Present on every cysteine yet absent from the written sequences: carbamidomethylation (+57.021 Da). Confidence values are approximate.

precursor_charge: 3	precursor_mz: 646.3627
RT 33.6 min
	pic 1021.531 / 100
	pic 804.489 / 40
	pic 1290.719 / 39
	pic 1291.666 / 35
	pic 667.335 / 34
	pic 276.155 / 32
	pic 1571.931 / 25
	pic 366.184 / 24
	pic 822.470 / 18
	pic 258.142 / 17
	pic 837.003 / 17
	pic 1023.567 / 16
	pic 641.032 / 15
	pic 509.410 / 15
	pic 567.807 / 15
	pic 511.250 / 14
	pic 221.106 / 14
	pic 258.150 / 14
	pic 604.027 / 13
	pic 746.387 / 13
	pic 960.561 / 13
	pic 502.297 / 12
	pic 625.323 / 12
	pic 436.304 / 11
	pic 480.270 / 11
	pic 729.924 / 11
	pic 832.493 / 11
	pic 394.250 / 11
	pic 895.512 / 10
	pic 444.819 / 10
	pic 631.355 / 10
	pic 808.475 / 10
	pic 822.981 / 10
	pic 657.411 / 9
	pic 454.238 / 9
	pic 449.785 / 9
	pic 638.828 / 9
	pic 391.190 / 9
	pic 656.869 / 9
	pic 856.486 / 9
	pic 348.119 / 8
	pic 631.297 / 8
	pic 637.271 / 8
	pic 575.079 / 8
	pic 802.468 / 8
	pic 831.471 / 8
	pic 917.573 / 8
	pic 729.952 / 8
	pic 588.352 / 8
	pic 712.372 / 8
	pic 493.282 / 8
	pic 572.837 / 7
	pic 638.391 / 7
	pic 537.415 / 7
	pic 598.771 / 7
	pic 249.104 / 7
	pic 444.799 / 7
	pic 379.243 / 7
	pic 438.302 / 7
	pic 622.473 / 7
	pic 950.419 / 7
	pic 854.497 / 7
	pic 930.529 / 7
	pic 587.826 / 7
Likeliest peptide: EHVIKPVIPEKYLDEK (90%)
PTMs: none
Molecular formula: C90H145N21O26
Calculated monoisotopic mass: 1936.0670 Da
Explained intensity: 39%
Cleavages seen: 7 of 15
Neutral mass: 1936.066 Da
Explained peaks:
249.10 → b_2-H2O
258.14 → y_2-H2O
276.16 → y_2
366.18 → b_3
391.19 → y_3
449.79 → b_8-H2O++
454.24 → y_7-NH3++
567.81 → y_9++
631.36 → int PEKYL
656.87 → y_11-H2O++
667.34 → y_5
729.92 → y_12++
822.47 → b_14-H2O++
831.47 → b_14++
895.51 → y_15-H2O++
1021.53 → y_8
1571.93 → y_13

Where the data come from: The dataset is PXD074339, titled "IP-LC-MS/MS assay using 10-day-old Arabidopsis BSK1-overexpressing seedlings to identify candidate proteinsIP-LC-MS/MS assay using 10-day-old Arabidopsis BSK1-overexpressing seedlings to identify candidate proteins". The material is from Arabidopsis thaliana. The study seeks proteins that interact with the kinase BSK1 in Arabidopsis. Recorded for this sample: material: seedlings; time: 10 days; extract: anti-GFP immunoprecipitation. The peptides come from proteins digested with trypsin. Acquisition: CID on timsTOF Pro.